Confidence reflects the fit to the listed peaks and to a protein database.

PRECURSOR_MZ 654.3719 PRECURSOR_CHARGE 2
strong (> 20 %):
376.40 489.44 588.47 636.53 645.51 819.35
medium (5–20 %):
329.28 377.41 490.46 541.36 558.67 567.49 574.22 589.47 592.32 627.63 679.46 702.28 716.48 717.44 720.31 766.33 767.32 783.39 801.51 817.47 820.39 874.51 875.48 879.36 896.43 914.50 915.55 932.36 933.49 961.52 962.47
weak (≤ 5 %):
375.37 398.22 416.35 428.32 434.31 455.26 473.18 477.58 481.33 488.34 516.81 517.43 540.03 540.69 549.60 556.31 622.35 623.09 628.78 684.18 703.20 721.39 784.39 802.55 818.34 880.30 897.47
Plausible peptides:
* SSTASGTQVLK(+229.16) (prob. 99%)
Calculated mass: 1306.7295 Da
Mass error: -0.2 ppm
Intensity explained: 71%
Bonds covered: 8 of 10
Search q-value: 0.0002
Protein's organism: Mus musculus
Precursor neutral mass: 1306.729 Da
Residues whose order the peaks leave open: T3-A4
Interpreted peaks:
y1	376.40
y1 isotope	377.41
b5	434.31
b6-18	473.18
y2	489.44
y2 isotope	490.46
y9^2+	567.49
b7-18	574.22
y3	588.47
y3 isotope	589.47
b7	592.32
p-18^2+	645.51
b8-18	702.28
y4	716.48
y4 isotope	717.44
b8	720.31
b8 isotope	721.39
y5	817.47
y5 isotope	818.34
b9	819.35
b9 isotope	820.39
y6	874.51
y6 isotope	875.48
b10-18	914.50
b10	932.36
b10 isotope	933.49
y7	961.52
y7 isotope	962.47

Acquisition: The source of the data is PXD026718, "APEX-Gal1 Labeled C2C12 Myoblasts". Biological source: Mus musculus. Conditions of this sample: strain: C2C12; material: myoblast cells; treatment: APEX-galectin-1 proximity labeling; extract: streptavidin enrichment of biotinylated proteins. Proteins were cut into peptides with trypsin. Acquisition: CID on Orbitrap Fusion. Low-resolution MS/MS; allow 0.5 m/z on fragment masses.